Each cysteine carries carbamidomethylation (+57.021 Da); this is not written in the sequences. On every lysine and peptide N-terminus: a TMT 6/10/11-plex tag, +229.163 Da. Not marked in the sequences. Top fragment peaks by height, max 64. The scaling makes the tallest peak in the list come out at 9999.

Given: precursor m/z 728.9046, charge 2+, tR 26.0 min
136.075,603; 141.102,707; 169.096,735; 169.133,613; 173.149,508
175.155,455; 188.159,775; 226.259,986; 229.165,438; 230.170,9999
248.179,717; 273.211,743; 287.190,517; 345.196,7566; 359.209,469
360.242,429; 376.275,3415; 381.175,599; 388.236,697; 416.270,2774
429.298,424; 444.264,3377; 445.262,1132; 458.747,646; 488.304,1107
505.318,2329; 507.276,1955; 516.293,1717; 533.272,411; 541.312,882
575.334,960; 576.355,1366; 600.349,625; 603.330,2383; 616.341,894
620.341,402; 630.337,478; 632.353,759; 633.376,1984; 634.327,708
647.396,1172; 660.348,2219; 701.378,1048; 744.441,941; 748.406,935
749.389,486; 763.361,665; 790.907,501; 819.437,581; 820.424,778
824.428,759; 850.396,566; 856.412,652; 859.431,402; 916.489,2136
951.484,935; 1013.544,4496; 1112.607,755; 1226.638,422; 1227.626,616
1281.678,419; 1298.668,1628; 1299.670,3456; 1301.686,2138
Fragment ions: 376.275 = y1 +K, 505.318 = y2 +E, 633.376 = y3 +Q, 748.406 = y4 +D, 819.437 = y5 +A, 916.489 = y6 +P, 458.747 = y6^2, 1013.544 = y7 +P, 507.276 = y7^2, 1112.607 = y8 +V, 345.196 = b1 +D, 444.264 = b2 +V, 541.312 = b3 +P, 824.428 = b6 +PAD, 616.341 = y3-NH3, 416.270 = a2, 141.102 = int. PA-CO, 169.096 = int. PA, 381.175 = int. PPAD, 230.170 = tag ion
Likeliest peptide: DVPPADQEK - 0.99
Mods: only the fixed ones; Formula: C58[13C]8H107N13[15N]2O21; Calculated monoisotopic mass: 1455.7975 Da; Mass error: -2.0 ppm; Matched intensity: 55%; Cleavages seen: 8 of 8; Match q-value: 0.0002; From protein: Serine/threonine-protein phosphatase 2A 56 kDa regulatory subunit gamma isoform (PPP2R5C, Q13362); Organism: Homo sapiens; Neutral mass: 1455.795 Da; Order not shown by the fragments: none

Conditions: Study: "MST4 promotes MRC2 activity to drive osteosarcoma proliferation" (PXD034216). The material is from Homo sapiens. Sample conditions: strain: SaOS-2; material: osteosarcoma cells; tmt mix: MST4 overexpression and empty vector control, three replicates each. Digestion was done with trypsin. Instrument: Orbitrap Fusion; fragmentation: HCD.